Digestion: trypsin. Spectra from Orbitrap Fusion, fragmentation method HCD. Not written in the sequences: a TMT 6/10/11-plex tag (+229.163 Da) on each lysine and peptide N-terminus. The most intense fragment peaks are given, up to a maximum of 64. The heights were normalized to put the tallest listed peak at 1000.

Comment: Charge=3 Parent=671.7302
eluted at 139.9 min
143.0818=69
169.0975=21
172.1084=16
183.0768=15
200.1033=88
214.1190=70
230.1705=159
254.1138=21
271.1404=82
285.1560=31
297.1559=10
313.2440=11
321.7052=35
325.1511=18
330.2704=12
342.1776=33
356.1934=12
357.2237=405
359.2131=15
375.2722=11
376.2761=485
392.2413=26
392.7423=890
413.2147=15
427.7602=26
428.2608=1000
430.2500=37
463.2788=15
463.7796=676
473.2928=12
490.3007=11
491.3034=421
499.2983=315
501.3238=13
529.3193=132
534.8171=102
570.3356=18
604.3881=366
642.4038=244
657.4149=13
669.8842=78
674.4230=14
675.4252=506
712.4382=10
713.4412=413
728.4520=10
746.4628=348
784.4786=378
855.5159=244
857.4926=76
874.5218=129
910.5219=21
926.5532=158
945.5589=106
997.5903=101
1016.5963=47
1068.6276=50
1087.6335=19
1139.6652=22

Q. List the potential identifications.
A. EAVLAAAAAAAQAALDK
Est. probability: 99%

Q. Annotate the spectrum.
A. y1 (376.2761), y2 (491.3034), y3 (604.3881), y4 (675.4252), y5 (746.4628), y6 (874.5218), y7 (945.5589), y8 (1016.5963), y9 (1087.6335), b1 (359.2131), b2 (430.2500), b3 (529.3193), b4 (642.4038), b5 (713.4412), b6 (784.4786), b7 (855.5159), b8 (926.5532), b9 (997.5903), b10 (1068.6276), b11 (1139.6652), y2-H2O (473.2928), y4-H2O (657.4149), y5-H2O (728.4520), y6-NH3 (857.4926), a3 (501.3238), internal AA (143.0818), internal AQ-CO (172.1084), internal AQ (200.1033), internal AAA (214.1190), internal AAQ (271.1404), internal AAAA (285.1560), internal AAAQ (342.1776), cleaved tag (230.1705)

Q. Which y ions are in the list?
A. y1, y2, y3, y4, y5, y6, y7, y8 and y9.

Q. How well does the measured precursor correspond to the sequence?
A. With a calculated m/z of 671.7297, the error comes to +0.8 ppm.

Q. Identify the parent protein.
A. Putative ATP-dependent RNA helicase DHX57 (Dmel\CG1582, Q9VZ55), residues 227 to 243.

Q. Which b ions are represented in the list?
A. b1, b2, b3, b4, b5, b6, b7, b8, b9, b10 and b11.